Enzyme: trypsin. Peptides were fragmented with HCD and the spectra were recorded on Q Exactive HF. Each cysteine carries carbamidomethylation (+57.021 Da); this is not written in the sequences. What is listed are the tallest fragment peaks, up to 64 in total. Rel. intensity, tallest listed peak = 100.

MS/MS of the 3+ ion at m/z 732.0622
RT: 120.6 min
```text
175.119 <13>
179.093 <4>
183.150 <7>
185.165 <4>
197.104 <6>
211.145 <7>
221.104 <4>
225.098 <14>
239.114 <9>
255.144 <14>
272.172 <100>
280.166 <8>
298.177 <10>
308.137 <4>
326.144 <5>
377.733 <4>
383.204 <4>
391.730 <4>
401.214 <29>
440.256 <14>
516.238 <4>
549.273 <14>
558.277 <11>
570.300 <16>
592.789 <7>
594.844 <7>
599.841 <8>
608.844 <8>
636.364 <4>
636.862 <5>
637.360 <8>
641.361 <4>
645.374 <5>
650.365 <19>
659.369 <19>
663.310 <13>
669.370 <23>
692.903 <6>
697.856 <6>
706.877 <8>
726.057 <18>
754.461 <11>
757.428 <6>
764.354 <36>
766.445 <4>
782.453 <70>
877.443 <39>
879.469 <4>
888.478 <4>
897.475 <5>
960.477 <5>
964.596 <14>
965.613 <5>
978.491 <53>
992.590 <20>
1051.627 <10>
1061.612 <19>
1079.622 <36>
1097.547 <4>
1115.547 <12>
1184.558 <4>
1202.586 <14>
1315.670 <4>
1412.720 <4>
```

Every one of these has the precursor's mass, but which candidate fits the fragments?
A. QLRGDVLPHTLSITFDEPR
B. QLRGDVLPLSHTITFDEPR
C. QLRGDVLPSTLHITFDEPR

The answer is B.

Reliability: confident, 98%
Peak identities:
175.119  y1
183.150  internal LP-CO
197.104  internal SH-CO
211.145  internal LP
221.104  internal HT-H2O
225.098  internal SH
239.114  internal HT
255.144  y2-NH3
272.172  y2
280.166  internal PLS-H2O
298.177  internal PLS
308.137  internal SHT-H2O
326.144  internal SHT
383.204  y3-H2O
391.730  b7 2+
401.214  y3
440.256  b8 2+
516.238  y4
549.273  y9-H2O 2+
558.277  y9 2+
570.300  b5
592.789  y10-H2O 2+
599.841  b11-H2O 2+
608.844  b11 2+
650.365  b12-H2O 2+
659.369  b12 2+
663.310  y5
669.370  b6
697.856  y12-H2O 2+
726.057  prec-H2O 3+
754.461  a7
757.428  b14-H2O 2+
764.354  y6
782.453  b7
877.443  y7
888.478  b16-H2O 2+
897.475  b16 2+
960.477  y8-H2O
964.596  a9
978.491  y8
992.590  b9
1051.627  a10
1061.612  b10-H2O
1079.622  b10
1097.547  y9-H2O
1115.547  y9
1202.586  y10
1315.670  y11
1412.720  y12